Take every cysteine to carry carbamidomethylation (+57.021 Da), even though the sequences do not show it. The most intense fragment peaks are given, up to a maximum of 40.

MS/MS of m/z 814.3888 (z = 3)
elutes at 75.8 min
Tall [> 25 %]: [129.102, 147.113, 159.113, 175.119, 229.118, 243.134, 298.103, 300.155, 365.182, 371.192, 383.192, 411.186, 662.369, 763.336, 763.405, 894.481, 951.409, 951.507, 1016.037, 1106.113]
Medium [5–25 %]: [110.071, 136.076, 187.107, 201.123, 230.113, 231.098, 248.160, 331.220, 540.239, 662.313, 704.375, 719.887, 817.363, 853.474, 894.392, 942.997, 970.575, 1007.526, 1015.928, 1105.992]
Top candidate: (-17.03)-QGELENYVSDGYKTALTEERR (prob. 0.90)
Molecular formula: C104H161N29O39; Intensity explained: 16%; Bond coverage: 4 of 20; Protein: BAR/IMD domain-containing adapter protein 2 (BAIAP2, Q9UQB8); Protein positions: 172-192; Organism: Homo sapiens
Ion assignments: 175.119 -> y1 | 331.220 -> y2 | 298.103 -> b3 | 411.186 -> b4 | 383.192 -> a4 | 136.076 -> Y immonium

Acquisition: The sample was prepared from Homo sapiens. Sample conditions: clinical group: histologically normal; time: adult; material: frontal cortex; extract: basic reversed-phase peptide fractionation; method: basic reversed-phase fractionation, LTQ Orbitrap Elite; fraction: 21. Enzyme: trypsin. Fragmentation mode: HCD.